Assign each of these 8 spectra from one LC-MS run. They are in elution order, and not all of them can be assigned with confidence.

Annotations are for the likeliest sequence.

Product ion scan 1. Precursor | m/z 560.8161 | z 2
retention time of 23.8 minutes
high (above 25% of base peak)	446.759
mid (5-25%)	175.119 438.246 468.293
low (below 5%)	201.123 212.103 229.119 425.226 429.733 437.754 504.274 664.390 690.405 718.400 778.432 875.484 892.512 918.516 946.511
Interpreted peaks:
175.12 y1 +R
468.29 y4 +PPV
892.51 y8
446.76 y8²⁺
504.27 y9²⁺ +D
229.12 b2 +ID
946.51 b9
664.39 y6-NH3
778.43 y7-NH3
875.48 y8-NH3
438.25 y8-NH3²⁺
201.12 a2
918.52 a9
212.10 int PN
425.23 int PNGR
Call: IDPNGRPPVR (probable)

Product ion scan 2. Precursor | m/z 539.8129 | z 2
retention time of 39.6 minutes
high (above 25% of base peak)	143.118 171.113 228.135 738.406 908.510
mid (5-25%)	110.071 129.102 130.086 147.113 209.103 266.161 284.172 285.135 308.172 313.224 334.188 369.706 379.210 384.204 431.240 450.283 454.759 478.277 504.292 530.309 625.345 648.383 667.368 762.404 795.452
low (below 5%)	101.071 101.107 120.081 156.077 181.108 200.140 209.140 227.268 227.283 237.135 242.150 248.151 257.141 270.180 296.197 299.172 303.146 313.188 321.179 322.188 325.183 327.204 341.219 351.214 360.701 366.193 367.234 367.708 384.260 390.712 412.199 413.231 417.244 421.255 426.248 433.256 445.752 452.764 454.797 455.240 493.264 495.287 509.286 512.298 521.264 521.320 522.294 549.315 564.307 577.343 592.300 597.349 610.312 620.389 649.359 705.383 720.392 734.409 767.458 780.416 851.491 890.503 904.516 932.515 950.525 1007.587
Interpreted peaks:
147.11 y1 +K
284.17 y2 +H
431.24 y3 +F
530.31 y4 +V
667.37 y5 +H
334.19 y5²⁺
738.41 y6 +A
369.71 y6²⁺
851.49 y7 +I
426.25 y7²⁺
908.51 y8 +G
454.76 y8²⁺
1007.59 y9 +V
504.29 y9²⁺
171.11 b2 +AV
228.14 b3 +G
341.22 b4 +I
549.32 b6 +AH
648.38 b7 +V
795.45 b8 +F
932.52 b9 +H
129.10 y1-H2O
130.09 y1-NH3
266.16 y2-H2O
413.23 y3-H2O
512.30 y4-H2O
143.12 a2
200.14 a3
313.22 a4
521.32 a6
620.39 a7
767.46 a8
904.52 a9
181.11 int AH-CO
209.10 int AH
209.14 int HV-CO
237.14 int HV
242.15 int GIA
257.14 int FH-CO
270.18 int VGI
285.14 int FH
308.17 int AHV
322.19 int IAH
379.21 int GIAH
384.20 int HVF
421.26 int IAHV
455.24 int AHVF
521.26 int HVFH
101.11 immonium K
110.07 immonium H
120.08 immonium F
Call: AVGIAHVFHK (secure)

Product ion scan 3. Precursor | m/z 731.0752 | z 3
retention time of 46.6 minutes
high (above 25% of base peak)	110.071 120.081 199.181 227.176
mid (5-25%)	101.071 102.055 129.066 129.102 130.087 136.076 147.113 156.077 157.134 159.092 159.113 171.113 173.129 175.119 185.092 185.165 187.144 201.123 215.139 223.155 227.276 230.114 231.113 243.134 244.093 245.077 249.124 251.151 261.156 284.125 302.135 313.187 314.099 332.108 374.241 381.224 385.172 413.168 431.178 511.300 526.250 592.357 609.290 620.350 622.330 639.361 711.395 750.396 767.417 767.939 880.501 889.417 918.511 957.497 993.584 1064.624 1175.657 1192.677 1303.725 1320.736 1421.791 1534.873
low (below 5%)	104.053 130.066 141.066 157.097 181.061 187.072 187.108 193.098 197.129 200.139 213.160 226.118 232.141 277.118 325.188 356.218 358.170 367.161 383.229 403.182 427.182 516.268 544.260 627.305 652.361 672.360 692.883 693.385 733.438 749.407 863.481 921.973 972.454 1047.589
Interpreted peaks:
147.11 y1 +K
261.16 y2 +N
374.24 y3 +L
511.30 y4 +H
639.36 y5 +Q
767.42 y6 +Q
880.50 y7 +L
993.58 y8 +L
1064.62 y9 +A
1192.68 y10 +Q
1320.74 y11 +Q
1421.79 y12 +T
711.40 y12²⁺
1534.87 y13 +L
767.94 y13²⁺
918.51 y16²⁺ +DSV
693.39 y18³⁺ +IE
227.18 b2 +II
356.22 b3 +E
129.10 y1-H2O
130.09 y1-NH3
622.33 y5-NH3
750.40 y6-NH3
863.48 y7-NH3
1047.59 y9-NH3
1175.66 y10-NH3
1303.73 y11-NH3
652.36 y11-NH3²⁺
199.18 a2
159.11 int SV-CO
185.17 int VL-CO
187.11 int SV
187.14 int LT-CO
197.13 int LT-H2O
213.16 int VL
215.14 int LT
223.16 int HL-CO
230.11 int TQ
243.13 int IE
245.08 int ED
251.15 int HL
284.13 int DSV-H2O
302.14 int DSV
313.19 int QAL
314.10 int EDS-H2O
332.11 int EDS
358.17 int TQQ
431.18 int EDSV
101.07 immonium Q
102.06 immonium E
110.07 immonium H
Call: IIEDSVLTQQALLQQHLNK (secure)

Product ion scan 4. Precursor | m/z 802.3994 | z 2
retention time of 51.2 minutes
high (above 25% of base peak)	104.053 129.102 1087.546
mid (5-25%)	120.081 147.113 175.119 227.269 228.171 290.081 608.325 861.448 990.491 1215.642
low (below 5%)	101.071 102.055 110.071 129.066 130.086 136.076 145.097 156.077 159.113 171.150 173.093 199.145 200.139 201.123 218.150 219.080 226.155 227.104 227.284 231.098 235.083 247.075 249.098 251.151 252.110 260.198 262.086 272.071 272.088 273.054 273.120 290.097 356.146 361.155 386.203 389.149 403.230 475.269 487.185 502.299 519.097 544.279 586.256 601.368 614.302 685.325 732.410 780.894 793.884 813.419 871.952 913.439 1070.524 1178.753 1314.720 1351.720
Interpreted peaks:
175.12 y1 +R
403.23 y3 +LD
502.30 y4 +V
601.37 y5 +V
732.41 y6 +M
861.45 y7 +E
990.49 y8 +E
1087.55 y9 +P
544.28 y9²⁺
1215.64 y10 +K
608.33 y10²⁺
1314.72 y11 +V
290.08 b2 +[Carbamyl]-DM
389.15 b3 +V
614.30 b5 +KP
273.12 y2-NH3
386.20 y3-NH3
1070.52 y9-NH3
272.07 b2-H2O
262.09 a2
361.16 a3
793.88 precursor-NH3²⁺
171.15 int VV-CO
199.15 int VV
226.16 int KP
227.10 int PE
228.17 int VK
356.15 int PEE
487.19 int PEEM
586.26 int PEEMV
685.33 int PEEMVV
102.06 immonium E
104.05 immonium M
Call: [Carbamyl]-DMVKPEEMVVLDR (favoured)

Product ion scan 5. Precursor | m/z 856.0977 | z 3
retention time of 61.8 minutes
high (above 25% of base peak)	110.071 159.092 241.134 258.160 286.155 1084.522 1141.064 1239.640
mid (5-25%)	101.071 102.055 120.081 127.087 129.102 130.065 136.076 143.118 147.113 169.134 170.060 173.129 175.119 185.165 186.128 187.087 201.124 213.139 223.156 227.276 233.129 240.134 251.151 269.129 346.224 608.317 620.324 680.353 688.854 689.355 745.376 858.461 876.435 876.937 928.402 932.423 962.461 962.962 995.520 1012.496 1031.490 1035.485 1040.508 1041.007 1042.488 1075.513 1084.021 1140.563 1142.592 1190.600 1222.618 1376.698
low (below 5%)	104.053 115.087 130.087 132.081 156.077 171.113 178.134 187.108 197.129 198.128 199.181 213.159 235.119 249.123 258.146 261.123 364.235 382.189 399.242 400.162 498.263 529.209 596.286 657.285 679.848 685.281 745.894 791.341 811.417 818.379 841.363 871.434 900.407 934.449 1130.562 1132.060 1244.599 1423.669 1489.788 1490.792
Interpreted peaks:
175.12 y1 +R
608.32 y5
745.38 y6 +H
858.46 y7 +I
995.52 y8 +H
498.26 y8²⁺
1142.59 y9 +F
1239.64 y10 +P
620.32 y10²⁺
1376.70 y11 +H
688.85 y11²⁺
1489.79 y12 +L
876.44 y14²⁺ +MM
962.46 y16²⁺ +GD
1040.51 y18²⁺ +GV
1084.02 y19²⁺ +S
1140.56 y20²⁺ +I
286.16 b2 +WV
399.24 b3 +I
1222.62 y10-NH3
679.85 y11-H2O²⁺
1075.51 y19-NH3²⁺
1132.06 y20-NH3²⁺
258.16 a2
173.13 int IS-CO
185.17 int VI-CO
201.12 int IS
213.16 int VI
223.16 int LH-CO
235.12 int HP
240.13 int ISG-H2O
251.15 int LH
258.15 int ISG
382.19 int MLH
689.36 int PFHIHG
101.07 immonium Q
104.05 immonium M
110.07 immonium H
120.08 immonium F
159.09 immonium W
680.35 y11-H2O²⁺ M+1
876.94 y14²⁺ M+1
962.96 y16²⁺ M+1
1041.01 y18²⁺ M+1
1084.52 y19²⁺ M+1
1141.06 y20²⁺ M+1
1490.79 y12 M+1
Call: WVISGVGDMMLHPFHIHGTQFR selected as M+1 (secure)

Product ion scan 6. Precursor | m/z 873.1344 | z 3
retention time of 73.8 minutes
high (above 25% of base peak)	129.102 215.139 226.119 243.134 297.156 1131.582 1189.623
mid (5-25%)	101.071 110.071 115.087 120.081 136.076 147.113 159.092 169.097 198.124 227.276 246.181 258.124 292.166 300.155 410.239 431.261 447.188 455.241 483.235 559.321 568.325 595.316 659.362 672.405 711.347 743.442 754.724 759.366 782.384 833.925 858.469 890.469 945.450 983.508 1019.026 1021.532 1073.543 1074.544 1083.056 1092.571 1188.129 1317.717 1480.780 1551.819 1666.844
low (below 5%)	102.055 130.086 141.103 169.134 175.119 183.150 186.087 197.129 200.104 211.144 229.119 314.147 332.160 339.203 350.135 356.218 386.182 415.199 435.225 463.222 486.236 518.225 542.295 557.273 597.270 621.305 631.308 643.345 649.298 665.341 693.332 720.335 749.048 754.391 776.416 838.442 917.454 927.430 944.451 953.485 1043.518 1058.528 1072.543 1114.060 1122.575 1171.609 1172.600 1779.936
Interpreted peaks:
147.11 y1 +K
246.18 y2 +V
431.26 y4 +GQ
559.32 y5 +Q
672.41 y6 +L
743.44 y7 +A
858.47 y8 +D
1021.53 y9 +Y
1092.57 y10 +A
1189.62 y11 +P
595.32 y11²⁺
1317.72 y12 +K
659.36 y12²⁺
1480.78 y13 +Y
1551.82 y14 +A
776.42 y14²⁺
1666.84 y15 +D
833.93 y15²⁺
1779.94 y16 +L
890.47 y16²⁺
983.51 y17²⁺ +W
1019.03 y18²⁺ +A
1083.06 y19²⁺ +Q
1131.58 y20²⁺ +P
754.72 y20³⁺
1188.13 y21²⁺ +L
243.13 b2 +LE
356.22 b3 +L
838.44 b7
1122.58 b20²⁺
129.10 y1-H2O
130.09 y1-NH3
542.30 y5-NH3
1171.61 y11-H2O
1172.60 y11-NH3
1114.06 b20-NH3²⁺
215.14 a2
141.10 int PA-CO
169.10 int PA
183.15 int LP-CO
186.09 int QG
198.12 int PQ-CO
200.10 int QA
211.14 int LP
226.12 int PQ
229.12 int LD
258.12 int AW
292.17 int YK
297.16 int PQA
300.16 int LDA
314.15 int QGQ
332.16 int PAY
339.20 int LPQ
350.14 int DAY
386.18 int QAW
410.24 int LPQA
415.20 int WLD
447.19 int PAYD
463.22 int LDAY
483.24 int PQAW
486.24 int AWLD
518.23 int PAYDA
631.31 int PAYDAL
711.35 int PQAWLD
101.07 immonium Q
102.06 immonium E
136.08 immonium Y
159.09 immonium W
Call: LELPQAWLDAYKPAYDALQGQVK (probable)

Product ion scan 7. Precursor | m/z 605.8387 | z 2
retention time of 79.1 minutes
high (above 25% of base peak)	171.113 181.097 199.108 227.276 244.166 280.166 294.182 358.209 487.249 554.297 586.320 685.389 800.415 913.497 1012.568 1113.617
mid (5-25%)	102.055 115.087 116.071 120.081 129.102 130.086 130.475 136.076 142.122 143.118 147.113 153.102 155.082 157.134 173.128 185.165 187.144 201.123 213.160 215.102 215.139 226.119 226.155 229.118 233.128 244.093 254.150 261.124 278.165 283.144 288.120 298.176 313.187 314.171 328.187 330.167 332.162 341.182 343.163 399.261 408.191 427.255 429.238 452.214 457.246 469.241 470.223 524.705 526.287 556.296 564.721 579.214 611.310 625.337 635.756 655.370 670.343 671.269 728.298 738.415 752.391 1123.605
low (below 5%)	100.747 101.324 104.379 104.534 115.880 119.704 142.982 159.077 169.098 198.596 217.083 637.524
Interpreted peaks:
147.11 y1 +K
244.17 y2 +P
358.21 y3 +N
487.25 y4 +E
586.32 y5 +V
685.39 y6 +V
800.42 y7 +D
913.50 y8 +L
1012.57 y9 +V
1113.62 y10 +T
199.11 b2 +PT
298.18 b3 +V
526.29 b5 +LD
129.10 y1-H2O
130.09 y1-NH3
226.16 y2-H2O
341.18 y3-NH3
469.24 y4-H2O
470.22 y4-NH3
181.10 b2-H2O
280.17 b3-H2O
171.11 a2
173.13 int TV-CO
185.17 int VL-CO
201.12 int TV
213.16 int VL
215.10 int DV
229.12 int LD
244.09 int EN
314.17 int DVV
328.19 int VLD
343.16 int VEN
427.26 int VLDV
429.24 int TVLD
102.06 immonium E
Call: PTVLDVVENPK (secure)

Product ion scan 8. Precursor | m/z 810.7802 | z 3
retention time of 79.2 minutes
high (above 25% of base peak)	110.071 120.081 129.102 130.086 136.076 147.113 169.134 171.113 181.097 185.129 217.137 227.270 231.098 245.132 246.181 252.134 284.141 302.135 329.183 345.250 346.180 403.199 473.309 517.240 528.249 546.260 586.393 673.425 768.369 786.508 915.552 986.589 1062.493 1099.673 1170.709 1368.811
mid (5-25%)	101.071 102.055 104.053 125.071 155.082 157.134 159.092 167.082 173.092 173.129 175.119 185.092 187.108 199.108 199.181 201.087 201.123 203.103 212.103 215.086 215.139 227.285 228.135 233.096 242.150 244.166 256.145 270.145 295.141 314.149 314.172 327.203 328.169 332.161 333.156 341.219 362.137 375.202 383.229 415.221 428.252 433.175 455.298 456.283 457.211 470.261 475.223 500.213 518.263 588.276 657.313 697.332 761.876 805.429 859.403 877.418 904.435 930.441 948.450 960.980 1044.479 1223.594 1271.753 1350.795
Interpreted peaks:
147.11 y1 +K
246.18 y2 +V
345.25 y3 +V
173.13 y3²⁺
473.31 y4 +Q
586.39 y5 +I
673.43 y6 +S
786.51 y7 +L
915.55 y8 +E
986.59 y9 +A
1099.67 y10 +L
1170.71 y11 +A
1271.75 y12 +T
1368.81 y13 +P
245.13 b2 +LM
346.18 b3 +T
475.22 b4 +E
546.26 b5 +A
877.42 b8 +PSF
948.45 b9 +A
1062.49 b10 +N
129.10 y1-H2O
130.09 y1-NH3
455.30 y4-H2O
456.28 y4-NH3
1350.80 y13-H2O
328.17 b3-H2O
457.21 b4-H2O
528.25 b5-H2O
859.40 b8-H2O
930.44 b9-H2O
1044.48 b10-H2O
217.14 a2
518.26 a5
155.08 int TA-H2O
157.13 int AL-CO
167.08 int PS-H2O
171.11 int PT-CO
173.09 int TA
181.10 int PT-H2O
185.09 int PS
185.13 int AL
199.11 int PT
201.09 int EA
201.12 int LS
203.10 int TE-CO
212.10 int NP
215.09 int MT-H2O
228.14 int QV
231.10 int TE
233.10 int MT
242.15 int IQ
252.13 int PTA-H2O
270.15 int PTA
302.14 int TEA
314.15 int PSF-H2O
314.17 int LAE
327.20 int QVV
329.18 int SIQ
332.16 int PSF
333.16 int FAN
341.22 int IQV
362.14 int MTE
383.23 int PTAL
403.20 int APSF
428.25 int SIQV
433.18 int MTEA
517.24 int PSFAN
101.07 immonium Q
102.06 immonium E
104.05 immonium M
120.08 immonium F
Call: LMTEAPSFANPTALAELSIQVVK (probable)

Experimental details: The protein sample was treated with trypsin for digestion. Ions fragmented via HCD.